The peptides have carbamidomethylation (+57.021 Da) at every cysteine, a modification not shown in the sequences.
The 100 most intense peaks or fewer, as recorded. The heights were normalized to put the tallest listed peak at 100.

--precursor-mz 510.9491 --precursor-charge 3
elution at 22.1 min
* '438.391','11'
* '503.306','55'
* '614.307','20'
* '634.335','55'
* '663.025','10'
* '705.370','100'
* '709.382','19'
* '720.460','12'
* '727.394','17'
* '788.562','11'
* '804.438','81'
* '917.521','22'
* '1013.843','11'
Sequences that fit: {"LEENKLVAMSQLR": "90%"}
Molecular formula: C65H115N19O21S | Monoisotopic mass: 1529.8236 Da | Error: +1.2 ppm | Share of listed intensity explained: 74% | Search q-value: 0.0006 | Neutral mass: 1529.825 Da
Identified fragments:
614.307  b5
634.335  y5
705.370  y6
709.382  y12^2+
727.394  b6
804.438  y7
917.521  y8

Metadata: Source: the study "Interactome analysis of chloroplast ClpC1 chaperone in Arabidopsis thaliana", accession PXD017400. Species: Arabidopsis thaliana. Sample conditions: material: rosette leaf, StrepTactin affinity eluate. The proteins had been digested by trypsin. Data were collected on Q Exactive.